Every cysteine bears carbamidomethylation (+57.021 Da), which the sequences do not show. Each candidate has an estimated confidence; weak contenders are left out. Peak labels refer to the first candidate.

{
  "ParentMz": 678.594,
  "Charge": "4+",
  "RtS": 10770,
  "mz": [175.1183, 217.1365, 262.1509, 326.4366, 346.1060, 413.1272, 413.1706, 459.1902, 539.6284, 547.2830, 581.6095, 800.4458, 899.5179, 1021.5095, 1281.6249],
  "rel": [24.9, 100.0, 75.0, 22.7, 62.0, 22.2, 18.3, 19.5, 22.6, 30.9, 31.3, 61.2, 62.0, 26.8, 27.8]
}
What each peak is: 262.1509 -> y2; 800.4458 -> y7; 547.2830 -> y5; 175.1183 -> y1
Proposed peptide: EDITGPGSPSVDSSSVVTVPRPSTPSR
Reliability: low, 55%
Also possible: MLTPAFHYDILKPYTEIMADSVR (very low, 15%); anything else (very low, 30%)
Different peptides fit this precursor.

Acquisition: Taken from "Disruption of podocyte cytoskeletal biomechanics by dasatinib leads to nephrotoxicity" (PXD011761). Sample: Mus musculus. Lysates were immunoprecipitated with anti-phosphotyrosine beads, run on SDS-PAGE and digested in-gel with trypsin. Peptides were separated on a nanoLC C18 column (205 min gradient) and analysed on a Q Exactive in positive mode with data-dependent MS/MS. The sample: strain: conditionally immortalized mouse podocyte line; material: differentiated podocytes (cultured cells); treatment: dasatinib; dose: 2 µM; time: 1 h treatment; extract: phosphotyrosine immunoprecipitation, in-gel trypsin digest. For digestion, trypsin was used. Spectrometer: Q Exactive.